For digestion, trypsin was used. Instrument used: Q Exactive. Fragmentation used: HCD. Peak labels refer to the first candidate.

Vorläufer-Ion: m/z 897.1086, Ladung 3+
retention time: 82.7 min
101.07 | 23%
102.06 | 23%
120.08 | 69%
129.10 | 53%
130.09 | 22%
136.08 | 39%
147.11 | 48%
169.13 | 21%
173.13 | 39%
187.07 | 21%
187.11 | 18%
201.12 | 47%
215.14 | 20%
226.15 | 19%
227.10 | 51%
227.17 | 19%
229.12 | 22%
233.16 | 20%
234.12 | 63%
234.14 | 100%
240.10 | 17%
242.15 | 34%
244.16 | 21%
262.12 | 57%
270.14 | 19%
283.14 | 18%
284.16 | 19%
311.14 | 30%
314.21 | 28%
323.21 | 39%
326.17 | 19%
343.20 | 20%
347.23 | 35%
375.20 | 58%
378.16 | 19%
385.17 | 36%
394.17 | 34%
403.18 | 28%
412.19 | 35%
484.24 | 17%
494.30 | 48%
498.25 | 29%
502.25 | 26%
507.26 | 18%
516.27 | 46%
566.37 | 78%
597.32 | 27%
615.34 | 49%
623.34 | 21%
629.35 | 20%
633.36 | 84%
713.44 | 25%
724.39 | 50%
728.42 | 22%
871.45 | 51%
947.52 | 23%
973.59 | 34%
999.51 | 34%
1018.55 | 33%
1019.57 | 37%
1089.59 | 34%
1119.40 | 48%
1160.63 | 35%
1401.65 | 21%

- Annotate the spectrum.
  147.11 y1 +K, 234.14 y2 +S, 347.23 y3 +I, 494.30 y4 +F, 623.34 y5 +E, 724.39 y6 +T, 871.45 y7 +F, 999.51 y8 +Q, 1401.65 y12, 187.11 b2 +VS, 502.25 b5 +DSL, 615.34 b6 +L, 728.42 b7 +I, 129.10 y1-H2O, 130.09 y1-NH3, 484.24 b5-H2O, 597.32 b6-H2O, 314.21 internal SLL, 378.16 internal FTE, 403.18 internal SDSL, 101.07 immonium Q, 102.06 immonium E, 120.08 immonium F

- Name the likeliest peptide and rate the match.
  {"VSDSLLISTVGESGDTEQFTEFISK": "99%"}

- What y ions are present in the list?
  y1, y2, y3, y4, y5, y6, y7, y8 and y12.

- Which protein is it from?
  Proteasome subunit beta (Prosbeta4, Q9VJJ0), residues 38 to 62.